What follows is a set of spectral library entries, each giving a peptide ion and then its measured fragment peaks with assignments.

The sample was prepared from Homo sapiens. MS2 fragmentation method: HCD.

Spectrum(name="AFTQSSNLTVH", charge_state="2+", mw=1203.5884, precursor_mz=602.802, ms2=[(110.071, 12, "immonium H"), (119.082, 14), (120.081, 47, "immonium F"), (129.102, 6), (156.077, 66, "y1"), (166.086, 26), (175.119, 4), (191.118, 82, "a2"), (195.076, 10), (212.102, 8, "internal-TQ-18"), (216.097, 3, "internal-QS"), (219.113, 51, "b2"), (230.086, 3), (230.113, 37, "internal-TQ"), (233.131, 5), (247.111, 10), (249.125, 7, "internal-FT"), (255.145, 21, "y2"), (261.125, 4), (274.154, 4), (284.008, 4), (288.203, 15), (299.135, 2, "internal-TQS-18"), (302.149, 9, "b3-18"), (311.169, 2), (317.146, 7, "internal-TQS"), (319.176, 11), (320.158, 13, "b3"), (356.192, 25, "y3"), (359.170, 4), (398.202, 3), (402.203, 2), (430.210, 7, "b4-18"), (434.218, 12, "y8-18^2"), (454.213, 5), (454.709, 12), (463.224, 4), (467.225, 8), (469.276, 12, "y4"), (475.737, 4), (476.233, 7), (476.728, 4), (484.743, 28, "y9-18^2"), (490.228, 2), (493.749, 7, "y9^2"), (496.992, 3), (497.270, 5), (503.244, 4), (513.230, 3), (521.286, 4), (521.790, 7), (543.327, 17), (548.285, 2), (549.269, 2), (550.264, 3), (558.276, 9, "y10-18^2"), (566.293, 5, "y5-17"), (567.281, 5, "y10^2"), (578.808, 3), (583.319, 9, "y5"), (584.305, 17), (585.287, 12), (587.257, 29), (593.793, 12, "precursor-18^2"), (596.267, 5), (613.292, 4), (614.285, 4), (629.334, 4), (670.350, 30, "y6"), (685.352, 3), (695.340, 4), (696.330, 2), (712.364, 4), (713.358, 4), (714.343, 4), (721.868, 2), (722.365, 9), (739.378, 6, "y7-18"), (740.365, 4), (757.383, 100, "y7"), (778.389, 2), (778.914, 9), (779.409, 11), (795.389, 2), (796.387, 5), (813.416, 6), (814.391, 4), (831.408, 4), (850.409, 4), (867.432, 8, "y8-18"), (868.416, 24, "y8-17"), (873.472, 4), (885.441, 15, "y8"), (933.435, 4, "b9-17"), (943.472, 2), (968.483, 5, "y9-18"), (969.472, 4), (986.489, 39, "y9"), (1041.568, 5), (1042.577, 8)])
Confidence in the match: 99%

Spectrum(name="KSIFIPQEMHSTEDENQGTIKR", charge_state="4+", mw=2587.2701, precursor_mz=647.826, ms2=[(110.072, 25, "immonium H"), (120.082, 50, "immonium F"), (129.094, 6), (129.103, 94), (136.077, 4), (147.114, 11), (166.063, 6), (173.130, 56, "internal-SI-28"), (175.120, 36, "y1"), (185.166, 38), (197.166, 5), (198.125, 6, "b2-18"), (201.124, 33, "internal-SI"), (213.161, 16), (216.136, 13, "b2"), (220.109, 5), (225.100, 4, "internal-HS"), (226.083, 4), (226.120, 20, "internal-PQ"), (231.150, 4), (233.166, 52, "internal-IF-28"), (237.136, 20), (261.162, 31, "internal-IF"), (269.108, 4, "internal-MH"), (276.168, 6), (284.012, 5), (293.196, 4), (303.216, 13, "y2"), (311.210, 4, "b3-18"), (313.026, 5), (329.222, 14, "b3"), (348.194, 57, "internal-SIF"), (355.163, 22, "internal-PQE"), (357.252, 14), (368.178, 11), (408.745, 4, "y7^2"), (416.301, 19, "y3"), (428.291, 4), (433.282, 4), (459.270, 4, "b4-17"), (460.268, 4), (461.279, 12, "internal-SIFI"), (476.290, 24, "b4"), (486.203, 5, "internal-PQEM"), (507.975, 4), (517.351, 22, "y4"), (561.380, 11, "a5"), (567.649, 4), (570.220, 4), (571.365, 5, "b5-18"), (572.350, 23, "b5-17"), (574.372, 100, "y5"), (589.375, 55, "b5"), (602.297, 4), (623.267, 5, "internal-PQEMH"), (626.330, 13), (659.440, 4), (662.885, 15), (667.304, 5, "y17^3"), (672.649, 4), (685.404, 15, "y6-17"), (689.849, 4), (702.433, 20, "y6"), (703.428, 10), (725.396, 5), (744.401, 7), (757.866, 12, "y13^2"), (758.387, 19), (774.354, 5), (799.446, 6, "y7-17"), (816.475, 6, "y7"), (822.398, 7, "b14^2"), (822.893, 12, "b14^2 13C"), (866.876, 11), (873.442, 6), (887.913, 13, "y15^2"), (940.380, 7), (943.537, 6, "b8"), (945.519, 13, "y8"), (988.462, 4), (991.950, 6, "y17-17^2"), (992.464, 6), (993.452, 4), (1000.464, 36, "y17^2"), (1008.979, 4), (1009.464, 4), (1055.421, 18), (1056.407, 4), (1057.545, 4, "b9-17"), (1074.581, 6, "b9"), (1103.499, 22), (1181.550, 4), (1184.469, 11), (1185.500, 4), (1189.589, 5, "y10"), (1290.634, 5, "y11"), (1291.652, 11), (1377.677, 11, "y12"), (1496.620, 7), (1580.177, 4)])
Confidence in the match: 99%

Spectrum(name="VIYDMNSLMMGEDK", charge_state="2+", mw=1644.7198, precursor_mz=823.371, ms2=[(136.076, 16, "immonium Y"), (147.114, 5, "y1"), (164.703, 3), (185.165, 86, "a2"), (213.160, 72, "b2"), (216.619, 4), (262.141, 6, "y2"), (279.099, 5, "internal-YD"), (376.226, 5, "b3"), (386.214, 4), (391.029, 6), (391.072, 9), (391.342, 4), (448.204, 34, "y4"), (454.983, 5), (465.044, 5), (491.252, 15, "b4"), (579.245, 27, "y5"), (710.283, 31, "y6"), (717.292, 46, "y12^2"), (724.276, 5), (736.338, 7, "b6"), (760.863, 6), (910.401, 23, "y8"), (1024.446, 34, "y9"), (1155.484, 26, "y10"), (1270.514, 35, "y11"), (1284.459, 6), (1433.580, 100, "y12")])
Confidence in the match: 99%

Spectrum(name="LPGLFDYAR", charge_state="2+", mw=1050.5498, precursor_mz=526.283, ms2=[(110.073, 7), (111.045, 5), (120.082, 28, "immonium F"), (123.065, 2), (125.771, 3), (127.088, 4, "internal-PG-28"), (129.056, 9), (130.088, 4), (136.077, 5, "immonium Y"), (139.652, 3), (143.119, 4), (149.024, 19), (155.083, 45, "internal-PG"), (156.927, 3), (171.103, 18), (175.120, 19, "y1"), (183.150, 25, "a2"), (189.540, 4), (191.805, 4), (195.312, 3), (211.145, 6, "b2"), (219.149, 5), (228.784, 4), (231.160, 18), (240.171, 7, "a3"), (268.167, 31, "b3"), (277.986, 4), (387.241, 4), (409.223, 35, "y3"), (524.250, 24, "y4"), (530.264, 6, "internal-PGLFD"), (671.318, 62, "y5"), (693.325, 7, "internal-PGLFDY"), (784.407, 28, "y6"), (841.426, 100, "y7"), (843.421, 6), (938.473, 35, "y8")])
Confidence in the match: 99%